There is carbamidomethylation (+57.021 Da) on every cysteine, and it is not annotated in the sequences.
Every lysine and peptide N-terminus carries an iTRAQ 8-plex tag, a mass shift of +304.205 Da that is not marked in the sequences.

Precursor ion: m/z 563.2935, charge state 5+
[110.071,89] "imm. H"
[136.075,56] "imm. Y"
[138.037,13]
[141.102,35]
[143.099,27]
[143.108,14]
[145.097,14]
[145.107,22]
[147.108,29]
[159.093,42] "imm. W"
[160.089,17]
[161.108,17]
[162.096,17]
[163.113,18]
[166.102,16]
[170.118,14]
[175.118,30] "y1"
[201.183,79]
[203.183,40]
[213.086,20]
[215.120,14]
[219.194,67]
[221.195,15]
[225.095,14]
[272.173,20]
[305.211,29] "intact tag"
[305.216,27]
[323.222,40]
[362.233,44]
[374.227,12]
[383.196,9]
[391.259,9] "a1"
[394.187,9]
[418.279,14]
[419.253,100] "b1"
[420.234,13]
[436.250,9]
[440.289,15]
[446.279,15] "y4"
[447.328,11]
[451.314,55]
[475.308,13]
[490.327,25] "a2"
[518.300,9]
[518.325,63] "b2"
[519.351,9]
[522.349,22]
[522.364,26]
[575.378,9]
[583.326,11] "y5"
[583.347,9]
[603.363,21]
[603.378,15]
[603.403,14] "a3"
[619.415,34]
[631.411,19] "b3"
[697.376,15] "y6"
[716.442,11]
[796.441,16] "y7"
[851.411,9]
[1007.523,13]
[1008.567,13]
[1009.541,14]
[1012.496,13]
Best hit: NVIIWGNHSSTQYPDVNHATVR
Reliability: 90%
Formula: C117[13C]7H190N37[15N]O37 | Theoretical neutral mass: 2811.4359 Da | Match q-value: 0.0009 | Residues whose order the peaks leave open: I4-D15, A19-V21

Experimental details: The sample is from Arachis hypogaea. Sample conditions: run type: fraction series; material: shell; extract: high-pH reversed-phase peptide fraction; itraq channels: mixed treatment conditions. The peptides result from digestion with trypsin. Spectrometer: TripleTOF 5600.